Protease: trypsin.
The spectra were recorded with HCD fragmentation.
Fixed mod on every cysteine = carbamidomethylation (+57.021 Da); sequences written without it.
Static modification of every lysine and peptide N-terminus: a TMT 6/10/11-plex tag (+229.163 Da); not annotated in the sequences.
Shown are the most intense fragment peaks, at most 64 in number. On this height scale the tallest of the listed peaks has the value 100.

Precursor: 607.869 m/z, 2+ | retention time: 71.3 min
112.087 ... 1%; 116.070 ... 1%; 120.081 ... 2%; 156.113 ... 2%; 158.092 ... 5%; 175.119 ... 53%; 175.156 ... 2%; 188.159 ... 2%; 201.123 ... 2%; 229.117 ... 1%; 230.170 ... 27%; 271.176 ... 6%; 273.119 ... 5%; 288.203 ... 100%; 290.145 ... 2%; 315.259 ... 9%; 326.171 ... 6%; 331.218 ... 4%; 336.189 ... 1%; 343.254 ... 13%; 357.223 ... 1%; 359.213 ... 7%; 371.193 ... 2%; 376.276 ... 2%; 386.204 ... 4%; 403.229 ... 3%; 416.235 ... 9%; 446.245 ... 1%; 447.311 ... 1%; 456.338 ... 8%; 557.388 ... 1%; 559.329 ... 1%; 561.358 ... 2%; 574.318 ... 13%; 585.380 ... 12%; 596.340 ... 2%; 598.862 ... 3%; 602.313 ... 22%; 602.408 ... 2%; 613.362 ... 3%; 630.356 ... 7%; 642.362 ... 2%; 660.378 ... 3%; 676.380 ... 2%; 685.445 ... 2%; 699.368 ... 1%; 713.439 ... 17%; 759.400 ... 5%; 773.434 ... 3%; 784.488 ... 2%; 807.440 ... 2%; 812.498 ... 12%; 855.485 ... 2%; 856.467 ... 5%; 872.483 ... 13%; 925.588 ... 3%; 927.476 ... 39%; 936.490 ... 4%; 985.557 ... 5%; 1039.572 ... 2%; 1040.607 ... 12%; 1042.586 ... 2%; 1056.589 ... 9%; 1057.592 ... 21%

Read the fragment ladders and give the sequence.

In neutral form, the 2+ precursor at m/z 607.869 has a mass of 1213.723 Da.

y ions: C-terminus first, starting mass water plus a proton (19.018):
y1 175.119: +156.101 = R
y2 290.145: +115.026 = D
y3 403.229: +113.084 = L/I
y5 630.356: +227.127 = tentatively A + R, or L/I + N, or Q + V, order unknown
y6 759.400: +129.044 = E
y7 872.483: +113.083 = L/I
What remains between the final y ion and the whole peptide (MH+)? 342.25 = L/I with the terminal +229.16

b series, N-terminal end first, starting from the mass of a proton (1.007):
b1 343.254: +342.247 = L/I with the terminal +229.16
b2 456.338: +113.084 = L/I
b3 585.380: +129.042 = E
b4 713.439: +128.059 = Q
b6 925.588: +212.149 = tentatively L/I + V, order unknown
b7 1040.607: +115.019 = D
Delta (MH+ - H2O - last b): 156.11 = R

The complement of y 403.229 lies 99.07 from b 713.439: V

Match: IIEQVLDR, calculated mass 1213.723 Da. The masses do not tell L from I, so that choice is not read from the ladders.

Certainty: 99%
Peak assignments:
112.087 R-NH3 immonium
158.092 y1-NH3+
175.119 y1+
230.170 tag ion
273.119 y2-NH3+
290.145 y2+
315.259 a1+
343.254 b1+
371.193 y6-H2O++
386.204 y3-NH3+
403.229 y3+
456.338 b2+
557.388 a3+
585.380 b3+
598.862 parent-H2O++
630.356 y5+
685.445 a4+
713.439 b4+
759.400 y6+
872.483 y7+
925.588 b6+
1040.607 b7+